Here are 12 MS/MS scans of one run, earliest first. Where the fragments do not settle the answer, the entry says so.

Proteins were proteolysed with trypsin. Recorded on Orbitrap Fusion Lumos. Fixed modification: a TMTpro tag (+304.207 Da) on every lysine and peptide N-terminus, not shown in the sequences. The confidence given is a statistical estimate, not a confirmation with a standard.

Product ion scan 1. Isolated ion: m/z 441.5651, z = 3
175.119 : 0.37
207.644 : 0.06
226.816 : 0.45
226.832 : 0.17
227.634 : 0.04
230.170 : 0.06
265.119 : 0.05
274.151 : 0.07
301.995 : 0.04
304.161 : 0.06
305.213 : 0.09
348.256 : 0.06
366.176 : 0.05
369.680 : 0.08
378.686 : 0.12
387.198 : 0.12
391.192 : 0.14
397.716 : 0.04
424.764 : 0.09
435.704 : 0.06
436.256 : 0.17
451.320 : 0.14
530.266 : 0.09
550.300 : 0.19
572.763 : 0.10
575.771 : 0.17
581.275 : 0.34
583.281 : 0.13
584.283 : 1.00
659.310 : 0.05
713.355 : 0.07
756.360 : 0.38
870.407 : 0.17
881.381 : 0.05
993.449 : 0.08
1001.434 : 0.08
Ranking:
1. MNPERSER (high)
Elemental formula: C47[13C]7H92N16[15N]2O18S
Monoisotopic mass: 1321.6733 Da
Precursor mass error: +0.1 ppm
Peaks accounted for:
175.119 : 0.37 y1
207.644 : 0.06 unknown
226.816 : 0.45 unknown
226.832 : 0.17 unknown
227.634 : 0.04 unknown
230.170 : 0.06 unknown
265.119 : 0.05 unknown
274.151 : 0.07 y4(2+)
301.995 : 0.04 unknown
304.161 : 0.06 y2
305.213 : 0.09 tag ion
348.256 : 0.06 unknown
366.176 : 0.05 unknown
369.680 : 0.08 unknown
378.686 : 0.12 y6-NH3(2+)
387.198 : 0.12 y6(2+)
391.192 : 0.14 y3
397.716 : 0.04 unknown
424.764 : 0.09 unknown
435.704 : 0.06 y7-NH3(2+)
436.256 : 0.17 b1
451.320 : 0.14 unknown
530.266 : 0.09 y4-NH3
550.300 : 0.19 b2
572.763 : 0.10 unknown
575.771 : 0.17 unknown
581.275 : 0.34 unknown
583.281 : 0.13 unknown
584.283 : 1.00 unknown
659.310 : 0.05 y5-NH3
713.355 : 0.07 unknown
756.360 : 0.38 y6-NH3
870.407 : 0.17 y7-NH3
881.381 : 0.05 unknown
993.449 : 0.08 unknown
1001.434 : 0.08 unknown

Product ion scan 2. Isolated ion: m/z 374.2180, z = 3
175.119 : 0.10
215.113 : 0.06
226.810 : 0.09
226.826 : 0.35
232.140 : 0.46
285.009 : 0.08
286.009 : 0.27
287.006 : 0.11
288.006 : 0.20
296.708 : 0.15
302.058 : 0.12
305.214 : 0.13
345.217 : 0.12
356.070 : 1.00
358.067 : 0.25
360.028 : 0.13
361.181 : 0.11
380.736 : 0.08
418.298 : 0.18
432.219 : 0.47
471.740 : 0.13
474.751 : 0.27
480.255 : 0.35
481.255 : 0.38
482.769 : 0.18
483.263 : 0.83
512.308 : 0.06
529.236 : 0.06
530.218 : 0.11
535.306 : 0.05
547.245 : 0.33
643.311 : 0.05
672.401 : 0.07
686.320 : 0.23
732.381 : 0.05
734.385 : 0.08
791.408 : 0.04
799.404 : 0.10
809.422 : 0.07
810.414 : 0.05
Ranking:
1. IRDAEGR (high)
Elemental formula: C40[13C]7H82N14[15N]2O15
Monoisotopic mass: 1119.6321 Da
Precursor mass error: +0.1 ppm
Peaks accounted for:
175.119 : 0.10 y1
215.113 : 0.06 y2-NH3
226.810 : 0.09 unknown
226.826 : 0.35 unknown
232.140 : 0.46 y2
285.009 : 0.08 unknown
286.009 : 0.27 unknown
287.006 : 0.11 unknown
288.006 : 0.20 unknown
296.708 : 0.15 unknown
302.058 : 0.12 unknown
305.214 : 0.13 tag ion
345.217 : 0.12 b3(2+)
356.070 : 1.00 unknown
358.067 : 0.25 unknown
360.028 : 0.13 unknown
361.181 : 0.11 y3
380.736 : 0.08 b4(2+)
418.298 : 0.18 b1
432.219 : 0.47 y4
471.740 : 0.13 unknown
474.751 : 0.27 unknown
480.255 : 0.35 unknown
481.255 : 0.38 unknown
482.769 : 0.18 unknown
483.263 : 0.83 unknown
512.308 : 0.06 unknown
529.236 : 0.06 y5-H2O
530.218 : 0.11 y5-NH3
535.306 : 0.05 unknown
547.245 : 0.33 y5
643.311 : 0.05 unknown
672.401 : 0.07 b3-NH3
686.320 : 0.23 y6-NH3
732.381 : 0.05 unknown
734.385 : 0.08 unknown
791.408 : 0.04 unknown
799.404 : 0.10 unknown
809.422 : 0.07 unknown
810.414 : 0.05 unknown

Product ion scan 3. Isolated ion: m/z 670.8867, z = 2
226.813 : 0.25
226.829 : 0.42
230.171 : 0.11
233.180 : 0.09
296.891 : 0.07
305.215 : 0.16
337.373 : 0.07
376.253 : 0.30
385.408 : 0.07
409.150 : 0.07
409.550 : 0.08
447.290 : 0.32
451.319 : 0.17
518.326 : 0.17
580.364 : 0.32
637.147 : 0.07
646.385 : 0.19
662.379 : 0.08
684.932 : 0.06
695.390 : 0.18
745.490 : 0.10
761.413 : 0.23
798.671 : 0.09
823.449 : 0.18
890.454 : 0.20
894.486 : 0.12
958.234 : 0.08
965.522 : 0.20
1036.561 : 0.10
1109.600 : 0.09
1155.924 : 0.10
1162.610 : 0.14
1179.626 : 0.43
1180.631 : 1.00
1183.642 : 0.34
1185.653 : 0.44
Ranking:
1. AAGADAEK (very low)
2. AAGAADEK (very low)
3. AAAGDAEK (very low)
The order of two neighbouring residues is in doubt.
Peaks accounted for, assuming the first:
226.813 : 0.25 unknown
226.829 : 0.42 unknown
230.171 : 0.11 unknown
233.180 : 0.09 unknown
296.891 : 0.07 unknown
305.215 : 0.16 tag ion
337.373 : 0.07 unknown
376.253 : 0.30 b1
385.408 : 0.07 unknown
409.150 : 0.07 unknown
409.550 : 0.08 unknown
447.290 : 0.32 b2
451.319 : 0.17 y1
518.326 : 0.17 unknown
580.364 : 0.32 y2
637.147 : 0.07 unknown
646.385 : 0.19 unknown
662.379 : 0.08 prec-NH3(2+)
684.932 : 0.06 unknown
695.390 : 0.18 unknown
745.490 : 0.10 unknown
761.413 : 0.23 b6
798.671 : 0.09 unknown
823.449 : 0.18 unknown
890.454 : 0.20 b7
894.486 : 0.12 y6
958.234 : 0.08 unknown
965.522 : 0.20 y7
1036.561 : 0.10 unknown
1109.600 : 0.09 unknown
1155.924 : 0.10 unknown
1162.610 : 0.14 unknown
1179.626 : 0.43 unknown
1180.631 : 1.00 unknown
1183.642 : 0.34 unknown
1185.653 : 0.44 unknown

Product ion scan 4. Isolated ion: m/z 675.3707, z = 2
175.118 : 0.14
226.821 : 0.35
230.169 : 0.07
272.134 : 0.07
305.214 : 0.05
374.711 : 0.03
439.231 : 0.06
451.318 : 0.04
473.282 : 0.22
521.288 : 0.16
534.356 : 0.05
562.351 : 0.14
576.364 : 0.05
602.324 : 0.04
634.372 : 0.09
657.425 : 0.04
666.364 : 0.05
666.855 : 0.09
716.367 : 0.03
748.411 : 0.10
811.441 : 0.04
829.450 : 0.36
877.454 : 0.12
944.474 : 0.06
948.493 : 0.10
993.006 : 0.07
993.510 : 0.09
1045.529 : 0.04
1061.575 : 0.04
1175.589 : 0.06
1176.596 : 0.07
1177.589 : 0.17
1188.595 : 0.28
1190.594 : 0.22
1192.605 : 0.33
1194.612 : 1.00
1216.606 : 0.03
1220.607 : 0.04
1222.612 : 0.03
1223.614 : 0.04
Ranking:
1. ESLNNDVVR (low)
Peaks accounted for:
175.118 : 0.14 y1
226.821 : 0.35 unknown
230.169 : 0.07 unknown
272.134 : 0.07 unknown
305.214 : 0.05 tag ion
374.711 : 0.03 unknown
439.231 : 0.06 unknown
451.318 : 0.04 unknown
473.282 : 0.22 unknown
521.288 : 0.16 b2
534.356 : 0.05 unknown
562.351 : 0.14 unknown
576.364 : 0.05 unknown
602.324 : 0.04 y5
634.372 : 0.09 b3
657.425 : 0.04 unknown
666.364 : 0.05 prec-H2O(2+)
666.855 : 0.09 prec-NH3(2+)
716.367 : 0.03 y6
748.411 : 0.10 b4
811.441 : 0.04 y7-H2O
829.450 : 0.36 y7
877.454 : 0.12 unknown
944.474 : 0.06 unknown
948.493 : 0.10 unknown
993.006 : 0.07 unknown
993.510 : 0.09 unknown
1045.529 : 0.04 unknown
1061.575 : 0.04 unknown
1175.589 : 0.06 unknown
1176.596 : 0.07 unknown
1177.589 : 0.17 unknown
1188.595 : 0.28 unknown
1190.594 : 0.22 unknown
1192.605 : 0.33 unknown
1194.612 : 1.00 unknown
1216.606 : 0.03 unknown
1220.607 : 0.04 unknown
1222.612 : 0.03 unknown
1223.614 : 0.04 unknown

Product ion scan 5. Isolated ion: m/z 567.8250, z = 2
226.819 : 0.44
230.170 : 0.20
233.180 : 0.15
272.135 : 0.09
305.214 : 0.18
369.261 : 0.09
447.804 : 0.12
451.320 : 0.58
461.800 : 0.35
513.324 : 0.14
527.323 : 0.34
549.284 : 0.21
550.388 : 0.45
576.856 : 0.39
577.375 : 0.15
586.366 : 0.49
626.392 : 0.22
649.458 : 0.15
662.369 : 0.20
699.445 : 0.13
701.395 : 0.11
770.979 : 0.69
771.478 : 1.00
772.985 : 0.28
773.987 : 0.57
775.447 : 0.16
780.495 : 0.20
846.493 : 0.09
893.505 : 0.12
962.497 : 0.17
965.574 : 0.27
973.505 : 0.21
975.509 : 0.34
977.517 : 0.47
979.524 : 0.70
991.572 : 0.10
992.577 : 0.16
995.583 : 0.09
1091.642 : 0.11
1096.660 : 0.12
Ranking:
1. EDLLANR (medium)
Peaks accounted for:
226.819 : 0.44 unknown
230.170 : 0.20 unknown
233.180 : 0.15 unknown
272.135 : 0.09 y2-NH3
305.214 : 0.18 tag ion
369.261 : 0.09 unknown
447.804 : 0.12 unknown
451.320 : 0.58 unknown
461.800 : 0.35 unknown
513.324 : 0.14 unknown
527.323 : 0.34 unknown
549.284 : 0.21 b2
550.388 : 0.45 unknown
576.856 : 0.39 unknown
577.375 : 0.15 unknown
586.366 : 0.49 y5
626.392 : 0.22 unknown
649.458 : 0.15 unknown
662.369 : 0.20 b3
699.445 : 0.13 unknown
701.395 : 0.11 y6
770.979 : 0.69 unknown
771.478 : 1.00 unknown
772.985 : 0.28 unknown
773.987 : 0.57 unknown
775.447 : 0.16 b4
780.495 : 0.20 unknown
846.493 : 0.09 b5
893.505 : 0.12 unknown
962.497 : 0.17 unknown
965.574 : 0.27 unknown
973.505 : 0.21 unknown
975.509 : 0.34 unknown
977.517 : 0.47 unknown
979.524 : 0.70 unknown
991.572 : 0.10 unknown
992.577 : 0.16 unknown
995.583 : 0.09 unknown
1091.642 : 0.11 unknown
1096.660 : 0.12 unknown

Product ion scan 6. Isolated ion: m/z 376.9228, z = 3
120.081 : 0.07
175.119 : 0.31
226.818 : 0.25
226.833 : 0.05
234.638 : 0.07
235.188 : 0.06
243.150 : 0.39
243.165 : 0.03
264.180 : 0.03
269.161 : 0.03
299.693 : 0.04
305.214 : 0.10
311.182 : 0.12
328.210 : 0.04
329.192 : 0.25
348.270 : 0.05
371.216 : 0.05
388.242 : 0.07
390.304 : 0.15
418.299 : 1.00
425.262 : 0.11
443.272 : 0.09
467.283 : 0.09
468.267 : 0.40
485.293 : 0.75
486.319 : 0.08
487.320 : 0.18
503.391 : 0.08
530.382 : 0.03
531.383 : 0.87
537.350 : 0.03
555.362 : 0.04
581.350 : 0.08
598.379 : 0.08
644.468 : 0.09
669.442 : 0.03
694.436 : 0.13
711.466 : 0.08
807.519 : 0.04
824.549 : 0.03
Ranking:
1. LLIPGRR (fairly high)
Elemental formula: C45[13C]7H94N14[15N]2O11
Monoisotopic mass: 1127.7464 Da
Precursor mass error: +0.2 ppm
Peaks accounted for:
120.081 : 0.07 unknown
175.119 : 0.31 y1
226.818 : 0.25 unknown
226.833 : 0.05 unknown
234.638 : 0.07 y4-NH3(2+)
235.188 : 0.06 unknown
243.150 : 0.39 y4(2+)
243.165 : 0.03 unknown
264.180 : 0.03 unknown
269.161 : 0.03 unknown
299.693 : 0.04 y5(2+)
305.214 : 0.10 tag ion
311.182 : 0.12 int PGR
328.210 : 0.04 unknown
329.192 : 0.25 unknown
348.270 : 0.05 unknown
371.216 : 0.05 y3-NH3
388.242 : 0.07 y3
390.304 : 0.15 a1
418.299 : 1.00 b1
425.262 : 0.11 unknown
443.272 : 0.09 unknown
467.283 : 0.09 y4-H2O
468.267 : 0.40 y4-NH3
485.293 : 0.75 y4
486.319 : 0.08 unknown
487.320 : 0.18 unknown
503.391 : 0.08 a2
530.382 : 0.03 unknown
531.383 : 0.87 b2
537.350 : 0.03 unknown
555.362 : 0.04 unknown
581.350 : 0.08 y5-NH3
598.379 : 0.08 y5
644.468 : 0.09 b3
669.442 : 0.03 unknown
694.436 : 0.13 y6-NH3
711.466 : 0.08 y6
807.519 : 0.04 unknown
824.549 : 0.03 unknown

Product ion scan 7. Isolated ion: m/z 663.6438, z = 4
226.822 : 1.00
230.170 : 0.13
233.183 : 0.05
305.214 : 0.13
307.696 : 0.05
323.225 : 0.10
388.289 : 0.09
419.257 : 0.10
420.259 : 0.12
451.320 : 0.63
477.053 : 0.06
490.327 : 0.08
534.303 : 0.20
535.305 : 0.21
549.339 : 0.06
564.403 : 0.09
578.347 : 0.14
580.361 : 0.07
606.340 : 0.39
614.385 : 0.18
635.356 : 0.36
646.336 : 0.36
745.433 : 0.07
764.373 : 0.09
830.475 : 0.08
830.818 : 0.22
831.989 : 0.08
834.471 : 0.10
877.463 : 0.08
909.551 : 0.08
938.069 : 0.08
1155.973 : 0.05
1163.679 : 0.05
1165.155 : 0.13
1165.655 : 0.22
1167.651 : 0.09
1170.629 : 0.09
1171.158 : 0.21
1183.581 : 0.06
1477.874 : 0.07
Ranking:
1. KKAIDFSDGYYK (medium)
Peaks accounted for:
226.822 : 1.00 unknown
230.170 : 0.13 unknown
233.183 : 0.05 unknown
305.214 : 0.13 tag ion
307.696 : 0.05 y2(2+)
323.225 : 0.10 unknown
388.289 : 0.09 unknown
419.257 : 0.10 unknown
420.259 : 0.12 unknown
451.320 : 0.63 y1
477.053 : 0.06 unknown
490.327 : 0.08 b5(3+)
534.303 : 0.20 unknown
535.305 : 0.21 unknown
549.339 : 0.06 unknown
564.403 : 0.09 unknown
578.347 : 0.14 unknown
580.361 : 0.07 unknown
606.340 : 0.39 unknown
614.385 : 0.18 y2
635.356 : 0.36 unknown
646.336 : 0.36 unknown
745.433 : 0.07 unknown
764.373 : 0.09 unknown
830.475 : 0.08 unknown
830.818 : 0.22 unknown
831.989 : 0.08 unknown
834.471 : 0.10 y4
877.463 : 0.08 unknown
909.551 : 0.08 b8(2+)
938.069 : 0.08 b9(2+)
1155.973 : 0.05 unknown
1163.679 : 0.05 unknown
1165.155 : 0.13 unknown
1165.655 : 0.22 unknown
1167.651 : 0.09 unknown
1170.629 : 0.09 unknown
1171.158 : 0.21 unknown
1183.581 : 0.06 unknown
1477.874 : 0.07 unknown

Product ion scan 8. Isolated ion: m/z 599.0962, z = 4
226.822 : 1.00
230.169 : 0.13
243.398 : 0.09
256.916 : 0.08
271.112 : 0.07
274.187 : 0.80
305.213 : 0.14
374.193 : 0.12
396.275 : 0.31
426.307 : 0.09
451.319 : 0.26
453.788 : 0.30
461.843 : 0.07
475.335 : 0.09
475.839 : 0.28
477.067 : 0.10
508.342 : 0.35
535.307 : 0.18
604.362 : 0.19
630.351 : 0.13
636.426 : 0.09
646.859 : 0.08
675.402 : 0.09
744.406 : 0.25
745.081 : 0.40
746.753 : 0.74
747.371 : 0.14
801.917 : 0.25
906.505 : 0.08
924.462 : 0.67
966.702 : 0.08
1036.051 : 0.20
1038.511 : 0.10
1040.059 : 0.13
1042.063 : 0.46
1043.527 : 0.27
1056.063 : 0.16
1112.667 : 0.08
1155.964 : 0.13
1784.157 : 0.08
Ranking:
1. EAVAERDAIIDDLKAR (fairly high)
Elemental formula: C91[13C]14H179N25[15N]4O33
Monoisotopic mass: 2392.3571 Da
Precursor mass error: -0.6 ppm
Peaks accounted for:
226.822 : 1.00 y3(3+)
230.169 : 0.13 unknown
243.398 : 0.09 unknown
256.916 : 0.08 unknown
271.112 : 0.07 unknown
274.187 : 0.80 unknown
305.213 : 0.14 tag ion
374.193 : 0.12 unknown
396.275 : 0.31 y4(2+)
426.307 : 0.09 unknown
451.319 : 0.26 unknown
453.788 : 0.30 y5(2+)
461.843 : 0.07 unknown
475.335 : 0.09 unknown
475.839 : 0.28 unknown
477.067 : 0.10 unknown
508.342 : 0.35 unknown
535.307 : 0.18 unknown
604.362 : 0.19 b3
630.351 : 0.13 b9(2+)
636.426 : 0.09 unknown
646.859 : 0.08 unknown
675.402 : 0.09 b4
744.406 : 0.25 b11(2+)
745.081 : 0.40 unknown
746.753 : 0.74 unknown
747.371 : 0.14 unknown
801.917 : 0.25 b12(2+)
906.505 : 0.08 unknown
924.462 : 0.67 unknown
966.702 : 0.08 unknown
1036.051 : 0.20 unknown
1038.511 : 0.10 unknown
1040.059 : 0.13 unknown
1042.063 : 0.46 unknown
1043.527 : 0.27 unknown
1056.063 : 0.16 unknown
1112.667 : 0.08 unknown
1155.964 : 0.13 unknown
1784.157 : 0.08 unknown

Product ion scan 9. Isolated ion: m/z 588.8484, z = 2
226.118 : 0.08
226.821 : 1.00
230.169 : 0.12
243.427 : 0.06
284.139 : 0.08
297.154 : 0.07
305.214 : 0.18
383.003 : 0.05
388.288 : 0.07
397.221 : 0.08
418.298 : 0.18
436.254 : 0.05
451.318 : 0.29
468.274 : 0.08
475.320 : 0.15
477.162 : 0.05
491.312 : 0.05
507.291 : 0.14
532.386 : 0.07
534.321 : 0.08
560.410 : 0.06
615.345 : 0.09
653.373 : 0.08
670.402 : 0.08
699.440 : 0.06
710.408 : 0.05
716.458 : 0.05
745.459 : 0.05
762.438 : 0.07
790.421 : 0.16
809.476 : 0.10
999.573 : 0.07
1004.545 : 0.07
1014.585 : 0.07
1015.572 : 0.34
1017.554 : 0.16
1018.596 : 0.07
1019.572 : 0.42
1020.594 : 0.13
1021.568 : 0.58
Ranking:
1. MAPWLVR (low)
Peaks accounted for:
226.118 : 0.08 unknown
226.821 : 1.00 unknown
230.169 : 0.12 unknown
243.427 : 0.06 unknown
284.139 : 0.08 unknown
297.154 : 0.07 unknown
305.214 : 0.18 tag ion
383.003 : 0.05 unknown
388.288 : 0.07 unknown
397.221 : 0.08 unknown
418.298 : 0.18 unknown
436.254 : 0.05 b1
451.318 : 0.29 unknown
468.274 : 0.08 unknown
475.320 : 0.15 unknown
477.162 : 0.05 unknown
491.312 : 0.05 unknown
507.291 : 0.14 b2
532.386 : 0.07 unknown
534.321 : 0.08 unknown
560.410 : 0.06 unknown
615.345 : 0.09 unknown
653.373 : 0.08 y5-NH3
670.402 : 0.08 y5
699.440 : 0.06 unknown
710.408 : 0.05 unknown
716.458 : 0.05 unknown
745.459 : 0.05 unknown
762.438 : 0.07 unknown
790.421 : 0.16 b4
809.476 : 0.10 unknown
999.573 : 0.07 unknown
1004.545 : 0.07 unknown
1014.585 : 0.07 unknown
1015.572 : 0.34 unknown
1017.554 : 0.16 unknown
1018.596 : 0.07 unknown
1019.572 : 0.42 unknown
1020.594 : 0.13 unknown
1021.568 : 0.58 unknown

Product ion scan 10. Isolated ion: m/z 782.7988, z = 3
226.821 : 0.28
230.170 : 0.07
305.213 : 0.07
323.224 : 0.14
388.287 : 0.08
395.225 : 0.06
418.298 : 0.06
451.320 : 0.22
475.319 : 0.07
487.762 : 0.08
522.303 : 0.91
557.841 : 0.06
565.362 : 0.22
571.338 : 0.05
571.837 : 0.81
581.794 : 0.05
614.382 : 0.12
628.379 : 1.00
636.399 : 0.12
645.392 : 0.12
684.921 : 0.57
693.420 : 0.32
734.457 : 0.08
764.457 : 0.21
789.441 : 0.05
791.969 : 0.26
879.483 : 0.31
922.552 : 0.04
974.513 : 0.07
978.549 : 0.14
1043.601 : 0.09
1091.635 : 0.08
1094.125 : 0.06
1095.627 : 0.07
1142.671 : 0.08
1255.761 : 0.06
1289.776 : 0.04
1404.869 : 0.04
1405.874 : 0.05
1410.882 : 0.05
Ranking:
1. LFLLENGIMYRLAGK (very low)
Peaks accounted for:
226.821 : 0.28 unknown
230.170 : 0.07 unknown
305.213 : 0.07 tag ion
323.224 : 0.14 unknown
388.287 : 0.08 unknown
395.225 : 0.06 unknown
418.298 : 0.06 b1
451.320 : 0.22 y1
475.319 : 0.07 unknown
487.762 : 0.08 unknown
522.303 : 0.91 unknown
557.841 : 0.06 unknown
565.362 : 0.22 b2
571.338 : 0.05 unknown
571.837 : 0.81 y7(2+)
581.794 : 0.05 unknown
614.382 : 0.12 unknown
628.379 : 1.00 y8(2+)
636.399 : 0.12 unknown
645.392 : 0.12 unknown
684.921 : 0.57 unknown
693.420 : 0.32 unknown
734.457 : 0.08 unknown
764.457 : 0.21 unknown
789.441 : 0.05 unknown
791.969 : 0.26 unknown
879.483 : 0.31 unknown
922.552 : 0.04 unknown
974.513 : 0.07 unknown
978.549 : 0.14 unknown
1043.601 : 0.09 unknown
1091.635 : 0.08 b7
1094.125 : 0.06 unknown
1095.627 : 0.07 unknown
1142.671 : 0.08 y7
1255.761 : 0.06 y8
1289.776 : 0.04 unknown
1404.869 : 0.04 unknown
1405.874 : 0.05 unknown
1410.882 : 0.05 unknown

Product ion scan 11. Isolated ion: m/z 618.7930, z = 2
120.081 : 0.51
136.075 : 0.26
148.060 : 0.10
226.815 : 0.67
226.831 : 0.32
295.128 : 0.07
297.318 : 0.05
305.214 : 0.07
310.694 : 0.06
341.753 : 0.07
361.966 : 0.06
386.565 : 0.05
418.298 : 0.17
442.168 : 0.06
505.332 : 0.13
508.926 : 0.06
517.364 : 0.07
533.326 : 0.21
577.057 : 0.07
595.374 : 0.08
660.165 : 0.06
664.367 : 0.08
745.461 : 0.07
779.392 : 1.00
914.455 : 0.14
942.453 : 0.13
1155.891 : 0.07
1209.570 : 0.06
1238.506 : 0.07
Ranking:
1. LDMDYFE (fairly high)
Elemental formula: C50[13C]7H82N8[15N]2O18S
Monoisotopic mass: 1235.5705 Da
Precursor mass error: +0.8 ppm
Peaks accounted for:
120.081 : 0.51 F immonium
136.075 : 0.26 Y immonium
148.060 : 0.10 y1
226.815 : 0.67 unknown
226.831 : 0.32 unknown
295.128 : 0.07 y2
297.318 : 0.05 unknown
305.214 : 0.07 tag ion
310.694 : 0.06 unknown
341.753 : 0.07 unknown
361.966 : 0.06 unknown
386.565 : 0.05 unknown
418.298 : 0.17 b1
442.168 : 0.06 unknown
505.332 : 0.13 a2
508.926 : 0.06 unknown
517.364 : 0.07 unknown
533.326 : 0.21 b2
577.057 : 0.07 unknown
595.374 : 0.08 unknown
660.165 : 0.06 unknown
664.367 : 0.08 b3
745.461 : 0.07 unknown
779.392 : 1.00 b4
914.455 : 0.14 a5
942.453 : 0.13 b5
1155.891 : 0.07 unknown
1209.570 : 0.06 unknown
1238.506 : 0.07 unknown

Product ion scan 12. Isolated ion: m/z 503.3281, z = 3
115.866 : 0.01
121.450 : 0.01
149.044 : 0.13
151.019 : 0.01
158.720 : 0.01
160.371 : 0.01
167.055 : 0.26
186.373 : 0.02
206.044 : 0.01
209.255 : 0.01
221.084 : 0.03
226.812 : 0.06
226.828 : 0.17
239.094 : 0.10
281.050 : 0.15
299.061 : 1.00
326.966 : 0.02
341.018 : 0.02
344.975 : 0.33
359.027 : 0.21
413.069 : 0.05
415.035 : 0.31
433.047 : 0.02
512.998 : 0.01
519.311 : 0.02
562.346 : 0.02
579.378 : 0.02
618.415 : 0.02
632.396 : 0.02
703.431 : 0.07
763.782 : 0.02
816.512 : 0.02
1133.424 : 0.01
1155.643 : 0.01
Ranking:
1. DVLALLQK (fairly high)
Elemental formula: C57[13C]14H124N12[15N]4O18
Monoisotopic mass: 1506.9631 Da
Precursor mass error: -0.4 ppm
Peaks accounted for:
115.866 : 0.01 unknown
121.450 : 0.01 unknown
149.044 : 0.13 unknown
151.019 : 0.01 unknown
158.720 : 0.01 unknown
160.371 : 0.01 unknown
167.055 : 0.26 unknown
186.373 : 0.02 unknown
206.044 : 0.01 unknown
209.255 : 0.01 unknown
221.084 : 0.03 unknown
226.812 : 0.06 unknown
226.828 : 0.17 unknown
239.094 : 0.10 unknown
281.050 : 0.15 unknown
299.061 : 1.00 unknown
326.966 : 0.02 unknown
341.018 : 0.02 unknown
344.975 : 0.33 unknown
359.027 : 0.21 unknown
413.069 : 0.05 unknown
415.035 : 0.31 unknown
433.047 : 0.02 unknown
512.998 : 0.01 unknown
519.311 : 0.02 b2
562.346 : 0.02 y2-NH3
579.378 : 0.02 y2
618.415 : 0.02 unknown
632.396 : 0.02 b3
703.431 : 0.07 b4
763.782 : 0.02 unknown
816.512 : 0.02 b5
1133.424 : 0.01 unknown
1155.643 : 0.01 unknown